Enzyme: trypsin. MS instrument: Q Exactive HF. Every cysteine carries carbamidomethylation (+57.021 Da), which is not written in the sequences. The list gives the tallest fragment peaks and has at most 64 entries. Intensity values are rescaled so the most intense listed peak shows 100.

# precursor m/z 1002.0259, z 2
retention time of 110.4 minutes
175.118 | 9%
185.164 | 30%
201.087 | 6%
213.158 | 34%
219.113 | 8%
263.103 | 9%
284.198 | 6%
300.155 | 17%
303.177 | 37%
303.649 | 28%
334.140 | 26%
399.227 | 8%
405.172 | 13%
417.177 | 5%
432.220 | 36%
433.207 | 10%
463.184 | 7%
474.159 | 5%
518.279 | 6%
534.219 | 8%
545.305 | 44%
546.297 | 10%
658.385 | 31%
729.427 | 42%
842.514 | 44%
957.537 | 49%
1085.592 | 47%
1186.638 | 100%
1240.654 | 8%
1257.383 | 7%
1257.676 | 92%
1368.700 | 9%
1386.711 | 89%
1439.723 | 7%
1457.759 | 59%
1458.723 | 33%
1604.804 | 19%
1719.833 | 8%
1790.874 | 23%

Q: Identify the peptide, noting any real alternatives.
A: {"VLADFAEATQDIAIIEQR": "99%"}

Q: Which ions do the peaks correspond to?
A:
* 1186.638 = y10
* 1257.676 = y11
* 1386.711 = y12
* 1457.759 = y13
* 957.537 = y8
* 1085.592 = y9
* 842.514 = y7
* 545.305 = y4
* 729.427 = y6
* 303.177 = y2
* 432.220 = y3
* 213.158 = b2
* 1458.723 = b14
* 658.385 = y5
* 185.164 = a2
* 334.140 = ADF internal
* 1790.874 = y16
* 1604.804 = y14
* 300.155 = LAD internal
* 546.297 = b5
* 175.118 = y1
* 263.103 = DF internal
* 1368.700 = y12-H2O
* 399.227 = b4
* 1240.654 = y11-NH3
* 219.113 = FA internal
* 1719.833 = y15
* 463.184 = DFAE internal
* 1439.723 = y13-H2O
* 201.087 = AE internal
* 284.198 = b3

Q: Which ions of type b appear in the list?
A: b2, b3, b4, b5 and b14.

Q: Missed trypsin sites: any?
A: Zero missed sites.

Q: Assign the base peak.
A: m/z 1186.638 is due to y10, that is, the last 10 residues (TQDIAIIEQR), charge 1+.